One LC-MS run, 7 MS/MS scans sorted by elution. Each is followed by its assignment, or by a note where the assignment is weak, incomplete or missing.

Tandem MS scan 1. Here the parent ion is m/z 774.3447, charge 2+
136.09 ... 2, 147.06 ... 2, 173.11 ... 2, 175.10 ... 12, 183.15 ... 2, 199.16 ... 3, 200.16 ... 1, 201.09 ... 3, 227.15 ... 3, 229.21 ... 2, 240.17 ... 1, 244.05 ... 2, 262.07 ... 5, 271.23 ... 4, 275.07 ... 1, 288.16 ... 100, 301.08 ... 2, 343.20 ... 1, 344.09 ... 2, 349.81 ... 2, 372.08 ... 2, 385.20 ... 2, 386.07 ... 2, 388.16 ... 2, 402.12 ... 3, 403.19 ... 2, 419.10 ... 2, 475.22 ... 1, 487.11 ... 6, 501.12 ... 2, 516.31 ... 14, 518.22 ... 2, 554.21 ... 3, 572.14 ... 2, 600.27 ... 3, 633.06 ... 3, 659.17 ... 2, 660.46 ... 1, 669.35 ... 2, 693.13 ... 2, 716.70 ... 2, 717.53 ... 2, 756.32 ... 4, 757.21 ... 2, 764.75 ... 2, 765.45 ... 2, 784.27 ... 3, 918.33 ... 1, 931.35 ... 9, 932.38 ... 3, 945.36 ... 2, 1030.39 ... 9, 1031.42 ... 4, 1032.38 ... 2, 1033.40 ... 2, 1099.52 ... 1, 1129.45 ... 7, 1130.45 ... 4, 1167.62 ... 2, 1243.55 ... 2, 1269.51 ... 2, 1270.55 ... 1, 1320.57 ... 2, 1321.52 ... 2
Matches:
- TC(+57.02)R(+0.98)VVFDDTYDR, 0.90
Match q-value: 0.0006
Protein: Carbonic anhydrase 3 (CA3, P07451)
Protein positions: 65-76
Assignments: 175.10 (y1) | 554.21 (y4) | 669.35 (y5) | 784.27 (y6) | 931.35 (y7) | 1030.39 (y8) | 1129.45 (y9) | 262.07 (b2) | 419.10 (b3) | 1269.51 (y10-NH3) | 402.12 (b3-NH3) | 600.27 (b5-NH3) | 765.45 (prec-H2O^2) | 136.09 (immonium Y) | 932.38 (y7+i) | 1031.42 (y8+i) | 1130.45 (y9+i) | 1270.55 (y10-NH3+i)

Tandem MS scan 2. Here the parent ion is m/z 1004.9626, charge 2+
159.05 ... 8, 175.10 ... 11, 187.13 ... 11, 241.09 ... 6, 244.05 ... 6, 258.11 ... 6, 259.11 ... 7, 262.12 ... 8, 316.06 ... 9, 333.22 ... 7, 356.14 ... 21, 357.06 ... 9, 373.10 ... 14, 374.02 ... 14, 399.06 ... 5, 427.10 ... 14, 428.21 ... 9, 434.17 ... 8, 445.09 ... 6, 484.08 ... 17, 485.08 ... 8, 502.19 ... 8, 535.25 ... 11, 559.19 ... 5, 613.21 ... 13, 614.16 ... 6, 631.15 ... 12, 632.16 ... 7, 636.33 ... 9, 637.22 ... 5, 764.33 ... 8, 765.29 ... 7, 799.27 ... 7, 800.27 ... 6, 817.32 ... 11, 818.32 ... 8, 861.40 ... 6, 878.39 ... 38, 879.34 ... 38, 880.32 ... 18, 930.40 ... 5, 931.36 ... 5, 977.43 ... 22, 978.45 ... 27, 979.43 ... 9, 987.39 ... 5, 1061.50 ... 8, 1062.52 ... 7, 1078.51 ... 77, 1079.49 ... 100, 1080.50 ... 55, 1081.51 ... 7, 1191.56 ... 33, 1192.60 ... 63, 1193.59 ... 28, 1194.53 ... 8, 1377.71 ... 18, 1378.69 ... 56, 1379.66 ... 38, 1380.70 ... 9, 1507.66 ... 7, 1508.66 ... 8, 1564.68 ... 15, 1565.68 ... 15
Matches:
- EEDAGEWITVN(+0.98)QTTTASR, 0.60
- EEDAGEWITVNQ(+0.98)TTTASR, 0.35
The doubt is over which residue is modified.
Protein: Myomesin-2 (MYOM2, P54296)
Protein positions: 853-870
Assignments under the best match: 175.10 (y1) | 262.12 (y2) | 333.22 (y3) | 434.17 (y4) | 535.25 (y5) | 636.33 (y6) | 764.33 (y7) | 978.45 (y9) | 1079.49 (y10) | 1192.60 (y11) | 1378.69 (y12) | 1507.66 (y13) | 1564.68 (y14) | 259.11 (b2) | 445.09 (b4) | 502.19 (b5) | 631.15 (b6) | 817.32 (b7) | 930.40 (b8) | 244.05 (y2-H2O) | 316.06 (y3-NH3) | 861.40 (y8-H2O) | 1061.50 (y10-H2O) | 931.36 (y17-H2O^2) | 241.09 (b2-H2O) | 356.14 (b3-H2O) | 427.10 (b4-H2O) | 484.08 (b5-H2O) | 613.21 (b6-H2O) | 799.27 (b7-H2O) | 159.05 (immonium W) | 979.43 (y9+i) | 1080.50 (y10+i) | 1193.59 (y11+i) | 1379.66 (y12+i) | 1508.66 (y13+i) | 1565.68 (y14+i)

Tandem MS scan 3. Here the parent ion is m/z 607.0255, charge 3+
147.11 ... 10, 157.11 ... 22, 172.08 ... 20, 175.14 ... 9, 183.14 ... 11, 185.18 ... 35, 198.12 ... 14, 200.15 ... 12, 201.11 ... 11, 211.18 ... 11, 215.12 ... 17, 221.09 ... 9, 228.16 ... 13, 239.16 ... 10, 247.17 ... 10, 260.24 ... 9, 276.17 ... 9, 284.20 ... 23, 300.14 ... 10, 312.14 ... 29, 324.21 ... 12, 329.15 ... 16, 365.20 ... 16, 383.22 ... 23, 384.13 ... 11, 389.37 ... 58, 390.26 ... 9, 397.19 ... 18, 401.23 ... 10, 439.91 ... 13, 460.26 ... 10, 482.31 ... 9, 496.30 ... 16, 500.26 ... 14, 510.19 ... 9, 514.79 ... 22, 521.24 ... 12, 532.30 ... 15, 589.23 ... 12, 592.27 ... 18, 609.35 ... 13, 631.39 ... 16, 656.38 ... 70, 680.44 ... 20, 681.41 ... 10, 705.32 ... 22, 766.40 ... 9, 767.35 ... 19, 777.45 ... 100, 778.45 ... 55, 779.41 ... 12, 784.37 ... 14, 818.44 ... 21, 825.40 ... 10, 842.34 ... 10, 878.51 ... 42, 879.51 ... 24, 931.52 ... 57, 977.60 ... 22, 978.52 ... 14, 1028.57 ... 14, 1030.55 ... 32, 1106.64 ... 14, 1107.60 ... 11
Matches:
- GRNLTGLEVTPALLHVK picked at isotope +1, 0.85
- GRN(+0.98)LTGLEVTPALLHVK, 0.10
A deamidated peptide is hard to tell from a heavier isotope of the unmodified one.
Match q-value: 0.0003
Protein: Nebulin (NEB, P20929)
Protein positions: 7648-7664
Assignments under the best match: 147.11 (y1) | 383.22 (y3) | 496.30 (y4) | 609.35 (y5) | 680.44 (y6) | 777.45 (y7) | 389.37 (y7^2) | 878.51 (y8) | 439.91 (y8^2) | 977.60 (y9) | 1106.64 (y10) | 460.26 (y13^3) | 221.09 (b4^2) | 521.24 (b10^2) | 228.16 (y2-H2O) | 365.20 (y3-H2O) | 300.14 (a3 or b6^2) | 681.41 (y6+i) | 778.45 (y7+i) | 879.51 (y8+i) | 978.52 (y9+i) | 1107.60 (y10+i)

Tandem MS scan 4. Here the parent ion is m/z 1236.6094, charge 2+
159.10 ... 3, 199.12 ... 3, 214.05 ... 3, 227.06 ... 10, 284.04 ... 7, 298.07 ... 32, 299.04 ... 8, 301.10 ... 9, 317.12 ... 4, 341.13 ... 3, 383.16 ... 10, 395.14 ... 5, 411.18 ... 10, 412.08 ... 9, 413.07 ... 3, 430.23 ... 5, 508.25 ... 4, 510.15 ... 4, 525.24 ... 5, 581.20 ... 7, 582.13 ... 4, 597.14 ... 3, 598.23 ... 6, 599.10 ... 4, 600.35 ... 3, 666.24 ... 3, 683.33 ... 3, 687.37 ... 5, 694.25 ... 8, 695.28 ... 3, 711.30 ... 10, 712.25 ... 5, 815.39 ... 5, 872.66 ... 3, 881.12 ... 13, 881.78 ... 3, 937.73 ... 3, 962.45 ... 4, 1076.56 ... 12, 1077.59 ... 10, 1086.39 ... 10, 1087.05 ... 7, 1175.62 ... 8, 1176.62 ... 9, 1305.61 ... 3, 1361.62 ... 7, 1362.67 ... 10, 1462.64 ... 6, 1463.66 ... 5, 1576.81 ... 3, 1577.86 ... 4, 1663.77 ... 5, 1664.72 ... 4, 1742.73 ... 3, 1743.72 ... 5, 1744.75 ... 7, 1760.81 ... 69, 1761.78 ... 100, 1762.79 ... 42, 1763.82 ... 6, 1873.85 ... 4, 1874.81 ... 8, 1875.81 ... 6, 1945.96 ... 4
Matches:
- WNPEALPSNTGEVN(+0.98)FQSGIIAAR, 0.50
- WNPEALPSN(+0.98)TGEVNFQSGIIAAR, 0.25
The doubt is over which residue is modified.
Assignments under the best match: 317.12 (y3) | 430.23 (y4) | 600.35 (y6) | 687.37 (y7) | 815.39 (y8) | 962.45 (y9) | 1077.59 (y10) | 1176.62 (y11) | 1305.61 (y12) | 1362.67 (y13) | 1761.78 (y17) | 1874.81 (y18) | 1945.96 (y19) | 1086.39 (y21^2) | 301.10 (b2) | 598.23 (b5) | 711.30 (b6) | 525.24 (y5-H2O) | 1744.75 (y17-NH3) | 284.04 (b2-NH3) | 510.15 (b4-NH3) | 581.20 (b5-NH3) | 694.25 (b6-NH3) | 683.33 (a6) | 582.13 (b5-NH3+i) | 695.28 (b6-NH3+i) | 712.25 (b6+i) | 1762.79 (y17+i) | 1875.81 (y18+i)

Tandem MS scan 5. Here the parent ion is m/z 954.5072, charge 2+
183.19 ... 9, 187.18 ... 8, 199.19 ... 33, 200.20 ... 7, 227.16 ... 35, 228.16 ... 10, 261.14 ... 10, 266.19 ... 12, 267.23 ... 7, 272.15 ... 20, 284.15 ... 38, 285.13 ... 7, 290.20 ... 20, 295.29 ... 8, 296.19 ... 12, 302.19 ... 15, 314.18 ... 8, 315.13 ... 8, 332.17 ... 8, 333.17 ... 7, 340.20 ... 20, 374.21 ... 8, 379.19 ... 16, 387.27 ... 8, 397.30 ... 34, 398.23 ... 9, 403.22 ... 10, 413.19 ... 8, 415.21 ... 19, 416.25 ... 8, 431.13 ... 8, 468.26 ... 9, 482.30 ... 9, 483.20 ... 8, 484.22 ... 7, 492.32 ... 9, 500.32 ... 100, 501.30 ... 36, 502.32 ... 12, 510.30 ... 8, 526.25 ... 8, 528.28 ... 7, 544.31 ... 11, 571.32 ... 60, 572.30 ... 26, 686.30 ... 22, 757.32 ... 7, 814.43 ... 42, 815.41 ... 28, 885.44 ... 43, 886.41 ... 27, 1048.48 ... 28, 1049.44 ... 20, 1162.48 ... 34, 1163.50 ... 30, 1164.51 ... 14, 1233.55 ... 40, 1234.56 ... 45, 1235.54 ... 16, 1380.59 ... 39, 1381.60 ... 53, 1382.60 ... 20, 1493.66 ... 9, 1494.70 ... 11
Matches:
- LLSTLFANYAGADAPIE(+14.02)K, 0.80
- LLSTLFANYAGADAPIEK(+14.02), 0.10
The doubt is over which residue is modified.
Protein: Myosin-7 (MYH7, P12883)
Protein positions: 616-633
Assignments under the best match: 290.20 (y2) | 403.22 (y3) | 500.32 (y4) | 571.32 (y5) | 686.30 (y6) | 757.32 (y7) | 814.43 (y8) | 885.44 (y9) | 1048.48 (y10) | 1162.48 (y11) | 1233.55 (y12) | 1380.59 (y13) | 1493.66 (y14) | 227.16 (b2) | 314.18 (b3) | 415.21 (b4) | 528.28 (b5) | 272.15 (y2-H2O) | 482.30 (y4-H2O) | 296.19 (b3-H2O) | 397.30 (b4-H2O) | 510.30 (b5-H2O) | 199.19 (a2) | 387.27 (a4) | 398.23 (b4-H2O+i) | 501.30 (y4+i) | 572.30 (y5+i) | 815.41 (y8+i) | 886.41 (y9+i) | 1049.44 (y10+i) | 1163.50 (y11+i)

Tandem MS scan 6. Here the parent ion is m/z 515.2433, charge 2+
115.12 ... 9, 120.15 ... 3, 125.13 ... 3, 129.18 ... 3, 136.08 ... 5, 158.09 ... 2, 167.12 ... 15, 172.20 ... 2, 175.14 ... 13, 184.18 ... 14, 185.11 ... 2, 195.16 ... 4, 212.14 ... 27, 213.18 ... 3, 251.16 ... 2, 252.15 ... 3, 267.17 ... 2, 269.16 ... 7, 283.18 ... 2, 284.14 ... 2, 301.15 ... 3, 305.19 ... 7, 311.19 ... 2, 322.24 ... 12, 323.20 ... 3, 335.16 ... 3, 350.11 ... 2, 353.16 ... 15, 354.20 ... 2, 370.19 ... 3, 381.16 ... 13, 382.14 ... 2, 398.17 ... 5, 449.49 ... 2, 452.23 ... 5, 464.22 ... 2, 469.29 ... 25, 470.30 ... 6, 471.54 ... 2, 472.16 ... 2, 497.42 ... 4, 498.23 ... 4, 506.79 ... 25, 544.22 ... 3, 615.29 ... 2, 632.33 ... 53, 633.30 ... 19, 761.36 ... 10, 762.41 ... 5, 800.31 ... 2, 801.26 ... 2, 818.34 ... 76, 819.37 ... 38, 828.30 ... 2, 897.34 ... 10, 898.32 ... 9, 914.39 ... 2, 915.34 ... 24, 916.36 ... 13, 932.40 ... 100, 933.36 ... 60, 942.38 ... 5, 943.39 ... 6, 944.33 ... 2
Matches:
- PNGEYFFR, 0.99
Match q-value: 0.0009
Protein: Titin (TTN, Q8WZ42)
Protein positions: 15472-15479
Assignments: 175.14 (y1) | 322.24 (y2) | 469.29 (y3) | 632.33 (y4) | 761.36 (y5) | 818.34 (y6) | 932.40 (y7) | 212.14 (b2) | 269.16 (b3) | 398.17 (b4) | 158.09 (y1-NH3) | 305.19 (y2-NH3) | 452.23 (y3-NH3) | 615.29 (y4-NH3) | 914.39 (y7-H2O) | 915.34 (y7-NH3) | 195.16 (b2-NH3) | 251.16 (b3-H2O) | 252.15 (b3-NH3) | 544.22 (b5-NH3) | 184.18 (a2) | 370.19 (a4) | 381.16 (b4-NH3 or y5^2) | 120.15 (immonium F) | 136.08 (immonium Y) | 470.30 (y3+i) | 633.30 (y4+i) | 762.41 (y5+i) | 819.37 (y6+i) | 916.36 (y7-NH3+i) | 933.36 (y7+i)

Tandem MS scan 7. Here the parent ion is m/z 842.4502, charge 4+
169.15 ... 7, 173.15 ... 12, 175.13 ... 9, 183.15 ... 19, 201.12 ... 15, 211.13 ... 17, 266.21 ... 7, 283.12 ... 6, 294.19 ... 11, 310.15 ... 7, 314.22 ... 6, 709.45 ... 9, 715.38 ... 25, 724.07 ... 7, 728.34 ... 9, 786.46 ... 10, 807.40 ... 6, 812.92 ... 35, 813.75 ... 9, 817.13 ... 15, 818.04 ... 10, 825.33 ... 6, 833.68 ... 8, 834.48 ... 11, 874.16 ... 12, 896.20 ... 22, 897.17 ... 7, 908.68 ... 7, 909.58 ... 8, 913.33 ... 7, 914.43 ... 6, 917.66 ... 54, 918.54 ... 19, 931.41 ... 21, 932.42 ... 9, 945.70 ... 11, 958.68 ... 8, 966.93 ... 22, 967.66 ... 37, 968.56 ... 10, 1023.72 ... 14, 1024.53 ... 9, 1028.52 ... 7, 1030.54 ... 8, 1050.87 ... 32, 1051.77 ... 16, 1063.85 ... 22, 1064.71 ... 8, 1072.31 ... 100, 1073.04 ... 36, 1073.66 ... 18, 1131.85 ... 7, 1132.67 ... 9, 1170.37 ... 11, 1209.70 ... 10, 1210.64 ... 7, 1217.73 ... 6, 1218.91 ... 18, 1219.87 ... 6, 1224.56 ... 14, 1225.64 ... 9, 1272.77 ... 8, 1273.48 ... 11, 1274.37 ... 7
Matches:
- SLLSSAENEPPVPLVSNWRPPQ(+0.98)PINNRVVR, 0.35
- SLLSSAENEPPVPLVSNWRPPQPINN(+0.98)RVVR, 0.25
- SLLSSAENEPPVPLVSNWRPPQPIN(+0.98)NRVVR, 0.20
The doubt is over which residue is modified.
Assignments under the best match: 175.13 (y1) | 967.66 (y8) | 724.07 (y12^2) | 817.13 (y13^2) | 874.16 (y14^2) | 917.66 (y15^2) | 966.93 (y16^2) | 1023.72 (y17^2) | 1072.31 (y18^2) | 715.38 (y18^3) | 1170.37 (y20^2) | 1218.91 (y21^2) | 812.92 (y21^3) | 201.12 (b2) | 314.22 (b3) | 931.41 (b9) | 1028.52 (b10) | 1224.56 (b12) | 1272.77 (y11-H2O) | 908.68 (y15-H2O^2) | 1209.70 (y21-H2O^2) | 183.15 (b2-H2O) | 913.33 (b9-H2O) | 173.15 (a2) | 932.42 (b9+i) | 968.56 (y8+i) | 1225.64 (b12+i)

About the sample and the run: Species of origin: Homo sapiens. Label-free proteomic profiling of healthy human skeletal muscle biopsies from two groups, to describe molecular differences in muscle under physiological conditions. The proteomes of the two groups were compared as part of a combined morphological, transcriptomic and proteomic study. Sample conditions: material: skeletal muscle biopsy; clinical group: healthy (no neuromuscular disorder); extract: whole tissue protein lysate, tryptic digest. The protein sample was treated with trypsin for digestion. Peptides were fragmented with HCD and the spectra were recorded on Orbitrap Fusion Lumos. Low-resolution MS/MS; allow 0.5 m/z on fragment masses.